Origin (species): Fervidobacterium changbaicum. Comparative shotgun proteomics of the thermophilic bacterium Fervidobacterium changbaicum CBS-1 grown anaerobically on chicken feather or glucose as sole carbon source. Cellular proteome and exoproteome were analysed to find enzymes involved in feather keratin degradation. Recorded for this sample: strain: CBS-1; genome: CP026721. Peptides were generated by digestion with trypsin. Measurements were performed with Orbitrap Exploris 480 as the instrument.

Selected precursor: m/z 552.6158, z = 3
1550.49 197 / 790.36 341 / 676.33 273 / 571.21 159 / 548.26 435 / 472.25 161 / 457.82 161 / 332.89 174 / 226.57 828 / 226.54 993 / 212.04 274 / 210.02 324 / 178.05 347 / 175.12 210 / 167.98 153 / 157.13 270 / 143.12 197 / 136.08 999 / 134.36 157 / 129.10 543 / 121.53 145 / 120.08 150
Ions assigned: y1 (175.12), y5 (548.26), y6 (676.33), y7 (790.36), a2 (143.12), imm(F) (120.08), imm(Y) (136.08)
What it could be: {"GIKFSVAYNQGNMAR": "90%"}
Modifications: none
Chemical formula: C72H114N22O21S
Theoretical neutral mass: 1654.8250 Da
Precursor mass error: +0.4 ppm
Explained intensity: 35%
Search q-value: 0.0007
Protein's organism: Fervidobacterium changbaicum
Neutral mass: 1654.826 Da